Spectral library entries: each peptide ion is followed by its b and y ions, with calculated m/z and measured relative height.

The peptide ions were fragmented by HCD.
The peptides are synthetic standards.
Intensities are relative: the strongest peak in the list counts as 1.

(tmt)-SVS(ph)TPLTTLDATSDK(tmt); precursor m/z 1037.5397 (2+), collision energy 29
317.202; 0.130 <b1>
376.276; 1.000 <y1>
416.271; 0.280 <b2>
491.303; 0.050 <y2>
578.335; 0.100 <y3>
583.269; 0.030 <b3>
679.382; 0.110 <y4>
684.317; 0.070 <b4>
750.419; 0.410 <y5>
865.446; 0.110 <y6>
894.453; 0.070 <b6>
978.531; 0.100 <y7>
995.501; 0.070 <b7>
1079.578; 0.130 <y8>
1180.626; 0.100 <y9>
1390.763; 0.420 <y11>
1491.810; 0.150 <y12>
1698.804; 0.040 <b14>

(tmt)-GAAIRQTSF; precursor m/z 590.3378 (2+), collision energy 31
166.086; 0.310 <y1>
253.118; 0.500 <y2>
287.192; 0.180 <b1>
349.729; 0.880 <b5++>
354.166; 0.090 <y3>
358.229; 0.250 <b2>
413.758; 0.210 <b6++>
429.266; 0.770 <b3>
464.282; 0.280 <b7++>
482.225; 0.040 <y4>
507.798; 0.590 <b8++>
542.350; 1.000 <b4>
638.326; 0.110 <y5>
698.451; 0.130 <b5>
751.410; 0.090 <y6>
822.447; 0.130 <y7>
893.484; 0.150 <y8>

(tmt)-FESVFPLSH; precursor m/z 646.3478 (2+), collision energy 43
156.077; 0.990 <y1>
243.109; 0.460 <y2>
356.193; 0.030 <y3>
377.239; 0.150 <b1>
453.246; 0.080 <y4>
506.281; 0.370 <b2>
593.313; 1.000 <b3>
692.382; 0.870 <b4>
839.450; 0.510 <b5>
936.503; 0.030 <b6>
1049.587; 0.010 <b7>

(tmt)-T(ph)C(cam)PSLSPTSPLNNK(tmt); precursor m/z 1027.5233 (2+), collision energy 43
376.276; 0.940 <y1>
411.184; 0.460 <b1>
490.319; 0.810 <y2>
571.215; 0.070 <b2>
604.362; 0.710 <y3>
717.446; 0.120 <y4>
742.420; 0.390 <y12++>
814.498; 1.000 <y5>
901.530; 0.320 <y6>
1002.578; 0.070 <y7>
1099.631; 0.320 <y8>
1186.663; 0.100 <y9>

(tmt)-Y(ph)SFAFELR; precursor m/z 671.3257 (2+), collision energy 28
175.119; 0.390 <y1>
288.203; 1.000 <y2>
417.246; 0.100 <y3>
473.200; 0.070 <b1>
560.232; 0.020 <b2>
564.314; 0.110 <y4>
635.351; 0.050 <y5>
707.300; 0.070 <b3>
778.337; 0.190 <b4>
782.420; 0.020 <y6>
869.452; 0.050 <y7>
925.406; 0.110 <b5>
1054.448; 0.560 <b6>
1167.532; 0.130 <b7>

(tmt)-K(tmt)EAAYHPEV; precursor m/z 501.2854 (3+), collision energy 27
247.129; 0.020 <y2>
344.182; 0.440 <y3>
358.739; 0.020 <b2++>
429.776; 0.030 <b4++>
511.308; 0.260 <b5++>
579.837; 1.000 <b6++>
1021.608; 0.050 <b5>

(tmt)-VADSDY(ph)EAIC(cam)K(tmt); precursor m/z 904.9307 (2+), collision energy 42
329.239; 0.890 <b1>
376.276; 0.530 <y1>
400.276; 0.380 <b2>
515.303; 1.000 <b3>
536.306; 0.820 <y2>
602.335; 0.090 <b4>
649.390; 0.250 <y3>
717.362; 0.560 <b5>
720.428; 0.250 <y4>
849.470; 0.070 <y5>
960.391; 0.100 <b6>
1089.434; 0.160 <b7>
1092.500; 0.050 <y6>
1160.471; 0.130 <b8>
1207.527; 0.010 <y7>
1273.555; 0.020 <b9>
1294.559; 0.040 <y8>
1480.623; 0.020 <y10>

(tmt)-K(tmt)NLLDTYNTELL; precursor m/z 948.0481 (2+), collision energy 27
245.186; 0.030 <y2>
572.361; 0.050 <b6++>
587.428; 0.020 <b1>
653.892; 0.080 <b7++>
701.471; 0.010 <b2>
710.914; 0.180 <b8++>
761.438; 0.230 <b9++>
814.555; 0.020 <b3>
825.959; 1.000 <b10++>
882.501; 0.620 <b11++>
927.639; 0.030 <b4>
1042.666; 0.050 <b5>
1143.714; 0.020 <b6>
1306.777; 0.020 <b7>
1420.820; 0.020 <b8>

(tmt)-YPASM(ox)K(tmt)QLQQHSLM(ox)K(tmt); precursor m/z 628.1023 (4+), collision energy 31
376.276; 0.333 <y1>
393.234; 0.500 <b1>
430.747; 0.500 <y5++>
523.311; 0.667 <y2>
561.323; 0.167 <b3>
576.828; 0.167 <b6++>
625.338; 1.000 <b12+++>
636.395; 0.667 <y3>
640.857; 0.333 <b7++>
663.033; 0.333 <b13+++>
697.399; 0.333 <b8++>
706.392; 0.333 <y14+++>
723.427; 1.000 <y4>
761.429; 0.667 <b9++>
825.458; 1.000 <b10++>
860.486; 0.167 <y5>
893.987; 0.167 <b11++>

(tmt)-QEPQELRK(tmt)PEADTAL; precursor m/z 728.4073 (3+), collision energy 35
132.102; 0.125 <y1>
203.139; 0.125 <y2>
358.229; 0.375 <b1>
487.271; 1.000 <b2>
555.809; 0.125 <b7++>
584.324; 0.031 <b3>
615.356; 0.094 <y9++>
671.898; 0.906 <y10++>
712.383; 0.156 <b4>
716.346; 0.094 <y7>
734.438; 0.094 <b8++>
736.420; 0.062 <y11++>
841.425; 0.625 <b5>
847.486; 0.062 <b10++>
848.975; 0.781 <y13++>
913.497; 0.250 <y14++>
940.518; 0.281 <b12++>
954.509; 0.062 <b6>
991.041; 0.094 <b13++>
1026.560; 0.062 <b14++>
1073.604; 0.094 <y8>
1110.610; 0.062 <b7>

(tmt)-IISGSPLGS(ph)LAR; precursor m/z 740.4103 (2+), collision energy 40
175.119; 0.710 <y1>
246.156; 0.070 <y2>
343.254; 1.000 <b1>
359.240; 0.120 <y3>
456.338; 0.320 <b2>
543.370; 0.170 <b3>
600.392; 0.180 <b4>
687.424; 0.460 <b5>
897.561; 0.160 <b7>
954.582; 0.050 <b8>

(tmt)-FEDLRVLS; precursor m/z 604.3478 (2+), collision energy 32
219.134; 0.030 <y2>
377.239; 0.030 <b1>
445.750; 0.170 <b5++>
495.285; 0.080 <b6++>
506.281; 0.050 <b2>
551.827; 0.220 <b7++>
587.388; 0.940 <y5>
621.308; 1.000 <b3>
702.414; 0.040 <y6>
734.392; 0.030 <b4>
831.457; 0.050 <y7>
989.562; 0.010 <b6>

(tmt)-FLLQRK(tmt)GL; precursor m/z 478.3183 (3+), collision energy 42
132.102; 0.090 <y1>
189.123; 0.060 <y2>
351.745; 0.020 <y4++>
377.239; 0.890 <b1>
415.774; 0.050 <y5++>
444.287; 0.090 <b5++>
490.323; 1.000 <b2>
528.858; 0.160 <y7++>
546.381; 0.350 <y3>
603.407; 0.460 <b3>
731.465; 0.130 <b4>
830.541; 0.030 <y5>
887.566; 0.070 <b5>